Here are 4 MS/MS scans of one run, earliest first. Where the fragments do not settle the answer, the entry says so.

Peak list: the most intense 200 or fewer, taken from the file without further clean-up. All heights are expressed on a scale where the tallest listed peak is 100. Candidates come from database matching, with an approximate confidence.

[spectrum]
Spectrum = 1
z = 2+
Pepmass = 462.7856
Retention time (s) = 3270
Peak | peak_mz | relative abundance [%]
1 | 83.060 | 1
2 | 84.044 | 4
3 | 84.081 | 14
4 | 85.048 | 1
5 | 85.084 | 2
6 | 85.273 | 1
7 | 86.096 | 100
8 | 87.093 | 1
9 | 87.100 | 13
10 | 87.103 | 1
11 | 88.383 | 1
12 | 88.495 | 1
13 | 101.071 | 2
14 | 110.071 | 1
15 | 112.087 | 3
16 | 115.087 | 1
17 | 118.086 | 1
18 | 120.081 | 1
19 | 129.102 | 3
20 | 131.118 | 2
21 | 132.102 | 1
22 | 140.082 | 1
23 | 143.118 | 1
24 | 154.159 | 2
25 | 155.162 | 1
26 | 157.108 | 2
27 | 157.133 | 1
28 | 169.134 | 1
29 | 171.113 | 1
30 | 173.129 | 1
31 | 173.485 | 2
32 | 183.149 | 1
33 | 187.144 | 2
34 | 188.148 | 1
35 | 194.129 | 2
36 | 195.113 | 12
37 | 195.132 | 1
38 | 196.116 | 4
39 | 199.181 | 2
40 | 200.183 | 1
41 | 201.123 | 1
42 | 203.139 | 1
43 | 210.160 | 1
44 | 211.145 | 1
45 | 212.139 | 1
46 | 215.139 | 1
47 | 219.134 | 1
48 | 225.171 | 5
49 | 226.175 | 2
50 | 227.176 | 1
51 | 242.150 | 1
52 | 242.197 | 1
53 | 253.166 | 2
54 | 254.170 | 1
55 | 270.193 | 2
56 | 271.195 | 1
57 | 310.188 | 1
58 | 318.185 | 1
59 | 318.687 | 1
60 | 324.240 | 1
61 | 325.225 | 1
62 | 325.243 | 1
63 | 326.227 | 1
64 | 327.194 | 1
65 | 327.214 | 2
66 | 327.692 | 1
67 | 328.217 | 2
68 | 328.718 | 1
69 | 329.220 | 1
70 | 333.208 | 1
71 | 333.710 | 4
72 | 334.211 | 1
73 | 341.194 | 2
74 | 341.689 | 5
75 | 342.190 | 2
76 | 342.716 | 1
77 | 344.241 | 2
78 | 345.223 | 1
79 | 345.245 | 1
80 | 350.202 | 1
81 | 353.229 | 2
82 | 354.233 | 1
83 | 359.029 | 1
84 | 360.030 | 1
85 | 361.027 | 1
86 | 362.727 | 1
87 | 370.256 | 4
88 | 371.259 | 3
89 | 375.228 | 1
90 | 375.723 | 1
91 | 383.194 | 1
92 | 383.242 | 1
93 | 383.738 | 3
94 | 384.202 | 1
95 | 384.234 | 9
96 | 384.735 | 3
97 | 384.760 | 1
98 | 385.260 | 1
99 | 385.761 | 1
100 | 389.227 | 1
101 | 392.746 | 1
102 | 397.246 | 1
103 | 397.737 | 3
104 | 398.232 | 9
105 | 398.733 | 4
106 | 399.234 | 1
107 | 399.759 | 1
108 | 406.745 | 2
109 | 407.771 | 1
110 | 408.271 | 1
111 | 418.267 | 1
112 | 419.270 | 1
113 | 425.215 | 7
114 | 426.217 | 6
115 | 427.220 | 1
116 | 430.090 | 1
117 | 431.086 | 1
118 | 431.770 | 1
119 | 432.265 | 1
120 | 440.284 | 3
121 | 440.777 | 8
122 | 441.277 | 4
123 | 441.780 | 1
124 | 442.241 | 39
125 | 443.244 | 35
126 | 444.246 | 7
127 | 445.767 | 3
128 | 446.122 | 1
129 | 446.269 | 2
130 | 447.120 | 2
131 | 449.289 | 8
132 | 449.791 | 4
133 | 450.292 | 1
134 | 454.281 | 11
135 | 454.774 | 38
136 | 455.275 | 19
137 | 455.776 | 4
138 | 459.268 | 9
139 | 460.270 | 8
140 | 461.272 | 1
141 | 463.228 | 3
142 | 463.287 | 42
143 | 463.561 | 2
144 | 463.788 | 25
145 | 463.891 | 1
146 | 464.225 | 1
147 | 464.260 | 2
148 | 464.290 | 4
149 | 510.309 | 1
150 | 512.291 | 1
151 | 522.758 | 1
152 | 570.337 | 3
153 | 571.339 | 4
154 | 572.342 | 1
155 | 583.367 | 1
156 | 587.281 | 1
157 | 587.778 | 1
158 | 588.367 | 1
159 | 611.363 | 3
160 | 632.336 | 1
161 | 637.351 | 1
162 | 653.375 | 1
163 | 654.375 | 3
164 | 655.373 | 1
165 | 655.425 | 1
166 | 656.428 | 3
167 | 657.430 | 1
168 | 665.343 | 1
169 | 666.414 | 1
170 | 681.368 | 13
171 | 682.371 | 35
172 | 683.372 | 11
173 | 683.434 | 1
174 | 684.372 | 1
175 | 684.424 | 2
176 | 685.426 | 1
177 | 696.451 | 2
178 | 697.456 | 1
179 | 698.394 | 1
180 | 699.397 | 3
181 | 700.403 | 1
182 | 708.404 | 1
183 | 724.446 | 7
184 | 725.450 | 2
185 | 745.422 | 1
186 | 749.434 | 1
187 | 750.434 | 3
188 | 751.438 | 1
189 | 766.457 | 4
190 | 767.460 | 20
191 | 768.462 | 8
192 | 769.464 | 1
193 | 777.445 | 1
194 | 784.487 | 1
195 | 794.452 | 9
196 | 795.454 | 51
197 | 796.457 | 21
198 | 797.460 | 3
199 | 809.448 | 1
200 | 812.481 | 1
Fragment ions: 118.086 [y1+], 270.193 [b2+], 327.214 [b3+], 512.291 [b5+], 611.363 [b6+], 708.404 [b7+], 253.166 [b2-NH3+], 310.188 [b3-NH3+], 219.134 [b4-H2O++], 242.197 [a2+], 583.367 [a6+], 84.044 [immonium Q-NH3], 86.096 [immonium L/I], 101.071 [immonium Q], 112.087 [immonium R-NH3], 85.048 [immonium Q-NH3 isotope], 87.100 [immonium L/I isotope], 271.195 [b2+ isotope]
Hits:
1. RIGQGVPVV | 35%
Precursor neutral mass: 923.557 Da

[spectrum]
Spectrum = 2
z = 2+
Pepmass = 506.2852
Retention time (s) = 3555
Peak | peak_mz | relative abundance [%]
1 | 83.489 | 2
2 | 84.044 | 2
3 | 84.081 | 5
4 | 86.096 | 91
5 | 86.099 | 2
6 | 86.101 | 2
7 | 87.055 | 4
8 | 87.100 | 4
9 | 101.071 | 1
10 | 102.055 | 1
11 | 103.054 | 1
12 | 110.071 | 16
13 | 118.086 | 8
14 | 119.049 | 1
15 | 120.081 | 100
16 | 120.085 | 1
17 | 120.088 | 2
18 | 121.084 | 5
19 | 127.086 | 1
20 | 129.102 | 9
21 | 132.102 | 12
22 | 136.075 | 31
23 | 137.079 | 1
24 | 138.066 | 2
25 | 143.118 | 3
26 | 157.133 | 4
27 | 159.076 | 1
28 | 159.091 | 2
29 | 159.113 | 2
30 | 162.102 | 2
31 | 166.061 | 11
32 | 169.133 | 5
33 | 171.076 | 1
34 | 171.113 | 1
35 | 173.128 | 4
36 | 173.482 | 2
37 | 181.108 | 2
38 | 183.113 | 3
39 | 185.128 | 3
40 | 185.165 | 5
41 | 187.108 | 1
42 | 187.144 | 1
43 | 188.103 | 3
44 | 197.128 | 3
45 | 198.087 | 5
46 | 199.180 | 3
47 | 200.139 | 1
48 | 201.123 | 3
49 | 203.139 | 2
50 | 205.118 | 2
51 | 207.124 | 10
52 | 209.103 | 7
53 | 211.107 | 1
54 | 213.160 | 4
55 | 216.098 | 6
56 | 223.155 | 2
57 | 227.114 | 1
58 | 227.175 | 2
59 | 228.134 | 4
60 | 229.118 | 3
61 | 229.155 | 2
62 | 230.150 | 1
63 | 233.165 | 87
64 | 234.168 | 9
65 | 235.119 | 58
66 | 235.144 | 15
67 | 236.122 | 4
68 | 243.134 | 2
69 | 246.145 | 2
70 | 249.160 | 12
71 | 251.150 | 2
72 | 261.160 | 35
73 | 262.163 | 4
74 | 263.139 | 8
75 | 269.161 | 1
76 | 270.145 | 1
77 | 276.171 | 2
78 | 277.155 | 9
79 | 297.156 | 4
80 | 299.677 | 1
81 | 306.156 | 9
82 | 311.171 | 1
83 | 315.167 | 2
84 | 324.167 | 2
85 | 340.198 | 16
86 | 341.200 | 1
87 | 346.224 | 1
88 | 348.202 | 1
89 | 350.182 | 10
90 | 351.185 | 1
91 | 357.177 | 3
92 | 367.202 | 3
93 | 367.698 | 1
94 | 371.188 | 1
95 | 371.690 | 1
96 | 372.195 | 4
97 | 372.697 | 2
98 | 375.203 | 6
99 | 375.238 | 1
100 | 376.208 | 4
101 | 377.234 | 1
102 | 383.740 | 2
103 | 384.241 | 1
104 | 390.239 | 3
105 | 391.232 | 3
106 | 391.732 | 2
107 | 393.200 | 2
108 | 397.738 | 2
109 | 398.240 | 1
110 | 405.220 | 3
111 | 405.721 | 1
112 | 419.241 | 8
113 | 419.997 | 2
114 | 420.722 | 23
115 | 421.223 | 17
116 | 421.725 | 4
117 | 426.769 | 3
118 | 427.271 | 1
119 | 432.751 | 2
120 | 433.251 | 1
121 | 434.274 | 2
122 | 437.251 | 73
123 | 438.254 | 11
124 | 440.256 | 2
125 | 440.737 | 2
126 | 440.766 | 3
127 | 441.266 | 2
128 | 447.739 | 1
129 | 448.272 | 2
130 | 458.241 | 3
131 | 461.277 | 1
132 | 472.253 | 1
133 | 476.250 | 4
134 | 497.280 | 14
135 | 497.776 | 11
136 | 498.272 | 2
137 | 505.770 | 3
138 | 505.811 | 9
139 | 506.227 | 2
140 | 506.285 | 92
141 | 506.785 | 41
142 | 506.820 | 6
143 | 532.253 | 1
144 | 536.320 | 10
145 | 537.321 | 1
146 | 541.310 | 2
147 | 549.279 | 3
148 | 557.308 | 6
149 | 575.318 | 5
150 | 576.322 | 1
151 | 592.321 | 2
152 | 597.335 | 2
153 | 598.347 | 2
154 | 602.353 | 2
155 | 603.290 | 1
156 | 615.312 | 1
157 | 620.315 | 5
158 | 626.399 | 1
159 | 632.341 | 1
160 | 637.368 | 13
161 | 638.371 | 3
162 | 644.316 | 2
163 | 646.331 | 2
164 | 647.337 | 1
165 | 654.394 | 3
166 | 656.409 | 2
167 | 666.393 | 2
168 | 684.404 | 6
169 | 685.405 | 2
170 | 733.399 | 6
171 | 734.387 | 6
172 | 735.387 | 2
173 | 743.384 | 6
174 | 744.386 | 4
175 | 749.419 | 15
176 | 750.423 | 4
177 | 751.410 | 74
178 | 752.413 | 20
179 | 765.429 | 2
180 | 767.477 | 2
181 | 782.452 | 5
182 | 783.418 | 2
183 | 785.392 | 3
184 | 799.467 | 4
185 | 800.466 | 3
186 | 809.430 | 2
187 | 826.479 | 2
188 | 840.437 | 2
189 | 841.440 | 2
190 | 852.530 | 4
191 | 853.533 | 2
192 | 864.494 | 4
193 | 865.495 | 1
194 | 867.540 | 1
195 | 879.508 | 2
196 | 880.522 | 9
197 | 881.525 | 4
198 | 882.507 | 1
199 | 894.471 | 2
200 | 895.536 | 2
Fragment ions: 132.102 [y1+], 203.139 [y2+], 340.198 [y3+], 437.251 [y4+], 536.320 [y5+], 637.368 [y6+], 751.410 [y7+], 864.494 [y8+], 432.751 [y8++], 261.160 [b2+], 375.203 [b3+], 476.250 [b4+], 575.318 [b5+], 809.430 [b7+], 405.220 [b7++], 440.737 [b8++], 185.128 [y2-H2O+], 419.241 [y4-H2O+], 733.399 [y7-H2O+], 734.387 [y7-NH3+], 367.202 [y7-H2O++], 367.698 [y7-NH3++], 458.241 [b4-H2O+], 557.308 [b5-H2O+], 233.165 [a2+], 497.280 [parent-H2O++], 506.285 [parent++], 169.133 [int VP-CO], 173.128 [int TV-CO], 181.108 [int HA-CO], 183.113 [int TV-H2O], 188.103 [int NT-CO], 197.128 [int VP], 198.087 [int NT-H2O], 200.139 [int IN-CO], 201.123 [int TV], 207.124 [int PH-CO], 209.103 [int HA], 216.098 [int NT], 228.134 [int IN], 235.119 [int PH], 297.156 [int NTV-H2O], 306.156 [int PHA], 315.167 [int NTV], 86.096 [immonium L/I], 87.055 [immonium N], 110.071 [immonium H], 120.081 [immonium F], 121.084 [immonium F isotope], 234.168 [a2+ isotope], 236.122 [int PH isotope], 262.163 [b2+ isotope], 341.200 [y3+ isotope], 405.721 [b7++ isotope], 433.251 [y8++ isotope], 438.254 [y4+ isotope], 506.785 [parent++ isotope], 537.321 [y5+ isotope], 576.322 [b5+ isotope], 638.371 [y6+ isotope], 735.387 [y7-NH3+ isotope], 752.413 [y7+ isotope], 865.495 [y8+ isotope]
Hits:
1. FINTVPHAL | 99%
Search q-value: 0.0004
Precursor neutral mass: 1010.556 Da
Order not fixed by the main ion series: none

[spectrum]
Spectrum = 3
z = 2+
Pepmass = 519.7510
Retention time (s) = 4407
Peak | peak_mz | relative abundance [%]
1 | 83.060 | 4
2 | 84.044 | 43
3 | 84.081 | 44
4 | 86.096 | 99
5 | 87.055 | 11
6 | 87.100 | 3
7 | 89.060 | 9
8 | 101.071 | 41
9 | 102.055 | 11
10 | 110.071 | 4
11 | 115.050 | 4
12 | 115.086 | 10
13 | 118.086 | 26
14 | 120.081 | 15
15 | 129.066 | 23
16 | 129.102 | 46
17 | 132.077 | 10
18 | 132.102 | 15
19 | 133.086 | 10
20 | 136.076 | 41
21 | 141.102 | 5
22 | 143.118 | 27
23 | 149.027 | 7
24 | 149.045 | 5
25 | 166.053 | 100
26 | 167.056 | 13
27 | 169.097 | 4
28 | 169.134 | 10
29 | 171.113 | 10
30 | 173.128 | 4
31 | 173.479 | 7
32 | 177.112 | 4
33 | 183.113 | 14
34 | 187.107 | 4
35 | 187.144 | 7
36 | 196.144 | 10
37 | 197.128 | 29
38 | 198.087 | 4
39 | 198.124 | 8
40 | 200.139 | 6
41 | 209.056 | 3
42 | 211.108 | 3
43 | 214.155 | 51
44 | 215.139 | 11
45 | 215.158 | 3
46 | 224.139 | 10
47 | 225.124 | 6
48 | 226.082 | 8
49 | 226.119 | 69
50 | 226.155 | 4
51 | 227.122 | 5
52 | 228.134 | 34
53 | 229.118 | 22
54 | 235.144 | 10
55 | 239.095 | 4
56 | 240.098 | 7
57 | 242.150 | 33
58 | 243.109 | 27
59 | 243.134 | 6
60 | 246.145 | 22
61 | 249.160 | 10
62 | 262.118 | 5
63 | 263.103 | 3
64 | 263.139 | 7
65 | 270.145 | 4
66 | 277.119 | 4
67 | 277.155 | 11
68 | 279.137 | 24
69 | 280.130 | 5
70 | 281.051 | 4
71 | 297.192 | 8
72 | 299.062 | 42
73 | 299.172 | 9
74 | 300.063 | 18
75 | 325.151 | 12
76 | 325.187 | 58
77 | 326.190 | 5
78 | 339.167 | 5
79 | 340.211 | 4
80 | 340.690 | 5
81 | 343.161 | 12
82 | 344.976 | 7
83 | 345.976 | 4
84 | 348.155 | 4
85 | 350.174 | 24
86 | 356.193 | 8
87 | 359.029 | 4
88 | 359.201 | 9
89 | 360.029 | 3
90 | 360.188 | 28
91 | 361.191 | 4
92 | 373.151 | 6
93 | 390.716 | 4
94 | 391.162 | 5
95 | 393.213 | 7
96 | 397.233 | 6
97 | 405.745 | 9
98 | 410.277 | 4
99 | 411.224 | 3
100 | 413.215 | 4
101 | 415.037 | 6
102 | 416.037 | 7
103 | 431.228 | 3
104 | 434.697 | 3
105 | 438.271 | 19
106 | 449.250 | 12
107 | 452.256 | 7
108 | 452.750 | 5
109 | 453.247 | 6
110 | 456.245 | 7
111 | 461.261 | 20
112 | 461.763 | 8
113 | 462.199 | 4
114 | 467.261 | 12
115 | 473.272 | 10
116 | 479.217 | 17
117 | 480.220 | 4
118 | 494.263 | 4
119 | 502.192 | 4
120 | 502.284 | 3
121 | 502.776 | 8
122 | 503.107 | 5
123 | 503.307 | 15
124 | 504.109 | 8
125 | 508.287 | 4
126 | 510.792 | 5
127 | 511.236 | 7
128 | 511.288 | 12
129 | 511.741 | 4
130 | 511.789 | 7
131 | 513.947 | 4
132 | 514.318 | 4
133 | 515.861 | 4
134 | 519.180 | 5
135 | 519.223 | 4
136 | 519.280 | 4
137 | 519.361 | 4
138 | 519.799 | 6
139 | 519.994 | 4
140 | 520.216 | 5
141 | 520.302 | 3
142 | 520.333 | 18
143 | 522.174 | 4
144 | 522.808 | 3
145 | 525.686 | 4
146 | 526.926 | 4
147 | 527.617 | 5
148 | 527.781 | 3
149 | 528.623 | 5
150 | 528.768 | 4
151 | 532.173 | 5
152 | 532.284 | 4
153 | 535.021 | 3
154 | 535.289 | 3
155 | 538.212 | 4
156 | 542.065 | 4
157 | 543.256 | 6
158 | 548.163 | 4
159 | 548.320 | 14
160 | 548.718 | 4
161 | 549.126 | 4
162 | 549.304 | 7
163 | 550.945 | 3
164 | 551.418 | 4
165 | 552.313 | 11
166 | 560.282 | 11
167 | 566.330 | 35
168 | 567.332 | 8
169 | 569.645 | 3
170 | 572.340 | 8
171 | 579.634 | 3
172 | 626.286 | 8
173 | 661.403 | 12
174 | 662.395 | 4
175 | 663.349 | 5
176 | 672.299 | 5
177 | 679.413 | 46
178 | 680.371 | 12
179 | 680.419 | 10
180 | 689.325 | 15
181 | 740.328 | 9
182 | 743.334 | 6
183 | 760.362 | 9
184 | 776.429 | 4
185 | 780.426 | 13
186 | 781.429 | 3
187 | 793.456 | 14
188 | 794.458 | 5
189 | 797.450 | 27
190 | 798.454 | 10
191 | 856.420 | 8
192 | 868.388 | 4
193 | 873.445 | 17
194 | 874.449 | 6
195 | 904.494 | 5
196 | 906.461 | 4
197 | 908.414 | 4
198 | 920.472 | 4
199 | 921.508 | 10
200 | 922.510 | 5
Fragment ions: 166.053 [y1+], 279.137 [y2+], 350.174 [y3+], 479.217 [y4+], 626.286 [y5+], 740.328 [y6+], 868.388 [y7+], 171.113 [b2+], 299.172 [b3+], 413.215 [b4+], 560.282 [b5+], 689.325 [b6+], 760.362 [b7+], 873.445 [b8+], 215.139 [y2-CH4SO+], 543.256 [b5-NH3+], 672.299 [b6-NH3+], 743.334 [b7-NH3+], 856.420 [b8-NH3+], 143.118 [a2+], 532.284 [a5+], 511.236 [parent-NH3++], 348.155 [int FEA], 356.193 [int LQN], 373.151 [int NFE-H2O], 391.162 [int NFE], 462.199 [int NFEA], 519.223 [int QNFE], 84.044 [immonium E-H2O], 86.096 [immonium L/I], 87.055 [immonium N], 101.071 [immonium Q], 102.055 [immonium E], 120.081 [immonium F], 87.100 [immonium L/I isotope], 167.056 [y1+ isotope], 480.220 [y4+ isotope], 511.741 [parent-NH3++ isotope], 874.449 [b8+ isotope]
Hits:
1. GLQNFEALM(+15.99) | 99%
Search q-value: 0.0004
Precursor neutral mass: 1037.487 Da
Order not fixed by the main ion series: G1-L2
Probable co-eluting peptide: QIPQVLNQV (2+, m/z 519.80): 118.086 [y1+], 242.150 [b2+], 246.145 [y2+], 360.188 [y3+], 467.261 [b4+], 473.272 [y4+], 566.330 [b5+], 572.340 [y5+], 679.413 [b6+], 793.456 [b7+], 797.450 [y7+]

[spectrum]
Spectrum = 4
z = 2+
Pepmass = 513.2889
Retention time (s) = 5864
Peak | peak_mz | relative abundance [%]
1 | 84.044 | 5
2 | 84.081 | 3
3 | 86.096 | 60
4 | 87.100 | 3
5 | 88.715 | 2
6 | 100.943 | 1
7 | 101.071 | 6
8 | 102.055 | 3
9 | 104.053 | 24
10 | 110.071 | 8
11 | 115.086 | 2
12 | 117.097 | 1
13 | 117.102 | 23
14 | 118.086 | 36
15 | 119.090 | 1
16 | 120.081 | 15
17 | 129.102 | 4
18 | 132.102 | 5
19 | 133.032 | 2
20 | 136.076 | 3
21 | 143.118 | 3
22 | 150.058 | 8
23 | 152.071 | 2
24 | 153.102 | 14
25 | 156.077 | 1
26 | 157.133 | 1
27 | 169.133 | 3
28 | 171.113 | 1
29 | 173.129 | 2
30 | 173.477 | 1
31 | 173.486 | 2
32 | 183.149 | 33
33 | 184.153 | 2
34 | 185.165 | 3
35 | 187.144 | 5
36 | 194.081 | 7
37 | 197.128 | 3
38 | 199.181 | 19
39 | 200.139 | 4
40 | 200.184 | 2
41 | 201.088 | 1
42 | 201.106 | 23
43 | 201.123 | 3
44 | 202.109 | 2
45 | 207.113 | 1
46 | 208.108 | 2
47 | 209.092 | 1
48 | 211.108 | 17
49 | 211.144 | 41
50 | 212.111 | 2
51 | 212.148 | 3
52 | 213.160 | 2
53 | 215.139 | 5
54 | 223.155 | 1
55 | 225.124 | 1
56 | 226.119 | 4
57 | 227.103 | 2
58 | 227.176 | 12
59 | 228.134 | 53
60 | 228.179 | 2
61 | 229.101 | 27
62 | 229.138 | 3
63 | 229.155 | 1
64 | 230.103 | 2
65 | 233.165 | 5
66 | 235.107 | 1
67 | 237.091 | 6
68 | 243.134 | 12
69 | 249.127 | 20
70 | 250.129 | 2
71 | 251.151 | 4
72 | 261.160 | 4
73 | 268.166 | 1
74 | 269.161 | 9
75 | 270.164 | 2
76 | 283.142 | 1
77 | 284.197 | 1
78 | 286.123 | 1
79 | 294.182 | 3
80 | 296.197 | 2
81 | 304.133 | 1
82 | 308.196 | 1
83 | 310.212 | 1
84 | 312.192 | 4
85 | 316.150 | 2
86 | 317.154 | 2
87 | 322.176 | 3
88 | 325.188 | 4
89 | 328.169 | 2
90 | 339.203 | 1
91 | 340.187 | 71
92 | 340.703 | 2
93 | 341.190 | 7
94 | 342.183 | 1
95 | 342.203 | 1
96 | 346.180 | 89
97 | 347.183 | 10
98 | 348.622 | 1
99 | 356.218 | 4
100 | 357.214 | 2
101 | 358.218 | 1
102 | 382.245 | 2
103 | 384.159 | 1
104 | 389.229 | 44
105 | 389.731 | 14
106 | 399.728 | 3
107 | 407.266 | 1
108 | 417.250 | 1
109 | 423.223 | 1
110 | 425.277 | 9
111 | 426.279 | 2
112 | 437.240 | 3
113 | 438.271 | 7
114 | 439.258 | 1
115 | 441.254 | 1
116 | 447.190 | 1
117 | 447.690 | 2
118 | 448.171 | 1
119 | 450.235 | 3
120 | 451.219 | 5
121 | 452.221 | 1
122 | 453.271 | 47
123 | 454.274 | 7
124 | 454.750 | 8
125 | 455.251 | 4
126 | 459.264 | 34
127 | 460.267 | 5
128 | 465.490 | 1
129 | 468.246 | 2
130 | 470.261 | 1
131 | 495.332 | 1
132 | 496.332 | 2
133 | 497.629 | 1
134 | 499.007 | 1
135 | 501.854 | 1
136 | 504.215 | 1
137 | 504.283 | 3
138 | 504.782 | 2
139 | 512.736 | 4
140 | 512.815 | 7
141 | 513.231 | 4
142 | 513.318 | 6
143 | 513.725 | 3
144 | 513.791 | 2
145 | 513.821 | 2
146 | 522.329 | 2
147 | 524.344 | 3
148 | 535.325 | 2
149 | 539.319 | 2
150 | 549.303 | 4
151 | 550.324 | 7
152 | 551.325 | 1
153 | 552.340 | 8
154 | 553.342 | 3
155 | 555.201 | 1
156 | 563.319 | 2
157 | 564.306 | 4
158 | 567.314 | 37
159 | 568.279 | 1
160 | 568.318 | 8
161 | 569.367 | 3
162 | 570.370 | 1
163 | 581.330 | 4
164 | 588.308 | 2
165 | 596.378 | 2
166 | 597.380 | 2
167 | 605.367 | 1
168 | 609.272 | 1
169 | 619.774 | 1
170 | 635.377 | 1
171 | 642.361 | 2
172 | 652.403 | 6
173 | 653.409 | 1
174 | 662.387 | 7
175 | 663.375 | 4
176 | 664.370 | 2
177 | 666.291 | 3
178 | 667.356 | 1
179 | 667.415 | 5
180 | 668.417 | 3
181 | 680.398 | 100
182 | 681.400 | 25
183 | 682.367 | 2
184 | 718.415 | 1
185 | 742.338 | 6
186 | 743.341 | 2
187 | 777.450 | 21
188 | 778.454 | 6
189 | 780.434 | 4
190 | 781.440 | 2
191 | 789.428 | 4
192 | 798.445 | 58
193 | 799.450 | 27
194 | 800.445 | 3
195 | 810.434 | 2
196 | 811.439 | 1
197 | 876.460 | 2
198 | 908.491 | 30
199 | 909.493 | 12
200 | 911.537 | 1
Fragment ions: 118.086 [y1+], 249.127 [y2+], 346.180 [y3+], 459.264 [y4+], 588.308 [y5+], 798.445 [y7+], 228.134 [b2+], 325.188 [b3+], 438.271 [b4+], 567.314 [b5+], 680.398 [b6+], 777.450 [b7+], 908.491 [b8+], 328.169 [y3-H2O+], 441.254 [y4-H2O+], 780.434 [y7-H2O+], 211.108 [b2-NH3+], 549.303 [b5-H2O+], 662.387 [b6-H2O+], 663.375 [b6-NH3+], 200.139 [a2+], 539.319 [a5+], 652.403 [a6+], 504.283 [parent-H2O++], 183.149 [int PL-CO], 201.106 [int PM-CO], 211.144 [int PL], 215.139 [int LE-CO], 225.124 [int LE-H2O], 226.119 [int QP], 229.101 [int PM], 243.134 [int LE], 322.176 [int PLE-H2O], 339.203 [int QPL], 340.187 [int PLE], 342.183 [int LPM], 356.218 [int LEL], 453.271 [int PLEL], 468.246 [int QPLE], 550.324 [int PLELP], 84.044 [immonium E-H2O], 86.096 [immonium L/I], 101.071 [immonium Q], 102.055 [immonium E], 104.053 [immonium M], 87.100 [immonium L/I isotope], 119.090 [y1+ isotope], 184.153 [int PL-CO isotope], 202.109 [int PM-CO isotope], 212.111 [b2-NH3+ isotope], 212.148 [int PL isotope], 229.138 [b2+ isotope], 230.103 [int PM isotope], 250.129 [y2+ isotope], 341.190 [int PLE isotope], 347.183 [y3+ isotope], 454.274 [int PLEL isotope], 460.267 [y4+ isotope], 504.782 [parent-H2O++ isotope], 551.325 [int PLELP isotope], 568.318 [b5+ isotope], 653.409 [a6+ isotope], 681.400 [b6+ isotope], 778.454 [b7+ isotope], 781.440 [y7-H2O+ isotope], 799.450 [y7+ isotope], 909.493 [b8+ isotope]
Hits:
1. VQPLELPMV | 99%
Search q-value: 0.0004
Precursor neutral mass: 1024.563 Da
Order not fixed by the main ion series: V1-Q2
Probable co-eluting peptide: FLVGPQFSM (2+, m/z 513.26): 150.058 [y1+], 237.091 [y2+], 261.160 [b2+], 384.159 [y3+], 417.250 [b4+], 609.272 [y5+], 642.361 [b6+], 666.291 [y6+], 789.428 [b7+], 876.460 [b8+]

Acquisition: The sample was sourced from Homo sapiens. Experimental condition: run type: fraction series; strain: SK-N-MC expressing HLA-A*02:01; material: cells; health: Ewing sarcoma; treatment: interferon gamma; dose: 100 IU/mL; time: 24 h; extract: HLA class I peptides (bb7.2 immunoprecipitation); fraction: 10. No enzymatic digestion preceded the measurement of these peptides. Peptides were fragmented with HCD and the spectra were recorded on Orbitrap Fusion.